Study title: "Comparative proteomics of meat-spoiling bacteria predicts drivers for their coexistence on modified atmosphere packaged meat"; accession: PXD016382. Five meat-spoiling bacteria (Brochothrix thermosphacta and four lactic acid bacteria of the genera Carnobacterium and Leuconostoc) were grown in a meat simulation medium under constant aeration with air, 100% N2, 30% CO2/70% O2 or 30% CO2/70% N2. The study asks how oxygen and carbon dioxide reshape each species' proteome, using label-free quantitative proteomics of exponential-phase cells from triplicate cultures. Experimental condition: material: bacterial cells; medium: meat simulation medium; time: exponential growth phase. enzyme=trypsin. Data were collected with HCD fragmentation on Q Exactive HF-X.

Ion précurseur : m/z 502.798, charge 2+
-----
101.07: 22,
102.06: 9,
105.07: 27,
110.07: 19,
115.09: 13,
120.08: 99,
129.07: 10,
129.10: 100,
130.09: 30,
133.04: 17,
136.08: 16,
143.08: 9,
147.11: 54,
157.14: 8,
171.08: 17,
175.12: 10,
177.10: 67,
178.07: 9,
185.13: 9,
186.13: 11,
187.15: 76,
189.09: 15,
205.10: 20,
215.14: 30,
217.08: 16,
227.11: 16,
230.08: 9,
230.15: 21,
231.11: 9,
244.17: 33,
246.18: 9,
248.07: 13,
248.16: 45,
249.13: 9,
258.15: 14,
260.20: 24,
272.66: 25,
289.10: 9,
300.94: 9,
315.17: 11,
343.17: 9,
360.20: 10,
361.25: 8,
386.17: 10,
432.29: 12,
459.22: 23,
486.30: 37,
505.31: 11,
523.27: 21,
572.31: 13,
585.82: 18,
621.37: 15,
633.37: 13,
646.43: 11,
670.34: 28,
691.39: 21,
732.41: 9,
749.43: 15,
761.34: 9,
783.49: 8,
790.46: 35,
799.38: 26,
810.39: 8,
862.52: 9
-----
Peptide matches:
1. TIVWTTGVK [very high, 99%]
Explained intensity: 27% | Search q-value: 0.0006 | Order not shown by the fragments: T1-I2, T5-G7
Explained peaks: [(129.10, "y(1)-H2O"), (130.09, "y(1)-NH3"), (147.11, "y(1)"), (187.15, "a(2)"), (215.14, "b(2)"), (246.18, "y(2)"), (505.31, "y(5)"), (691.39, "y(6)"), (790.46, "y(7)")]
Probably co-isolated: GFEFYNAR/2 at m/z 502.24, with y(1) 175.12, b(2) 205.10, y(3) 360.20, y(4) 523.27, y(5) 670.34, y(6) 799.38